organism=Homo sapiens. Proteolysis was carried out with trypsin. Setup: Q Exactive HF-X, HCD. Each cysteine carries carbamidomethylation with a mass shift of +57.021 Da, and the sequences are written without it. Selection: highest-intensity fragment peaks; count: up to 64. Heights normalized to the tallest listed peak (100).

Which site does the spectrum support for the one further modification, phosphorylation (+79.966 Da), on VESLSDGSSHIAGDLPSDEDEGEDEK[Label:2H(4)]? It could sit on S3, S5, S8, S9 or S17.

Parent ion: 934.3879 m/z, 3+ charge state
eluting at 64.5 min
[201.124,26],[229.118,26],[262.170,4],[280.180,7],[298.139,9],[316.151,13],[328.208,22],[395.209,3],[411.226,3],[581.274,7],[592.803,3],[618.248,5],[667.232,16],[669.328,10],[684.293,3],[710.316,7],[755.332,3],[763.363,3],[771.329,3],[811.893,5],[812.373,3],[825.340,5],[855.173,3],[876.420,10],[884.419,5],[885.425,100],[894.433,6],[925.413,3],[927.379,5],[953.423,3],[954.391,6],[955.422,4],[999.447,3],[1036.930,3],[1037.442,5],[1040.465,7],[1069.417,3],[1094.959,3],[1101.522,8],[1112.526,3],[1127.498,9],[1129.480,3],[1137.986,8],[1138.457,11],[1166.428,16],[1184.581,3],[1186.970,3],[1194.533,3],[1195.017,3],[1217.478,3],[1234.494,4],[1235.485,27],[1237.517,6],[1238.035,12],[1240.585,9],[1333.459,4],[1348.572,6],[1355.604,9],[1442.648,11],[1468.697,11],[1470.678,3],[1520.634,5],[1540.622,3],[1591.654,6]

The modification sits at S17, so the peptide is VESLSDGSSHIAGDLPS[Phospho]DEDEGEDEK[Label:2H(4)]. Ion(s) y11²⁺ at 667.232, b14 at 1355.604 and b15 at 1468.697: match for S17, no match for S9. Putting the modification on S17 matches y11²⁺ at 667.232, b14 at 1355.604 and b15 at 1468.697; putting it on S8 does not. S17 fits y11²⁺ at 667.232, b14 at 1355.604 and b15 at 1468.697; the alternative, S5, fails to.

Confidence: very strong, 99%
Peak identities: 280.180 is y2 | 395.209 is y3 | 581.274 is y5 | 710.316 is y6 | 825.340 is y7 | 954.391 is y8 | 1069.417 is y9 | 1333.459 is y11 | 667.232 is y11²⁺ | 1186.970 is y22²⁺ | 229.118 is b2 | 316.151 is b3 | 999.447 is b10 | 1112.526 is b11 | 1240.585 is b13 | 1355.604 is b14 | 1468.697 is b15 | 262.170 is y2-H2O | 1235.485 is y11-H3PO4 | 618.248 is y11-H3PO4²⁺ | 1348.572 is y12-H3PO4 | 1520.634 is y14-H3PO4 | 1591.654 is y15-H3PO4 | 1036.930 is y20-H3PO4²⁺ | 1137.986 is y22-H3PO4²⁺ | 1194.533 is y23-H3PO4²⁺ | 1234.494 is y23-H2O²⁺ | 1238.035 is y24-H3PO4²⁺ | 298.139 is b3-H2O | 411.226 is b4-H2O | 201.124 is a2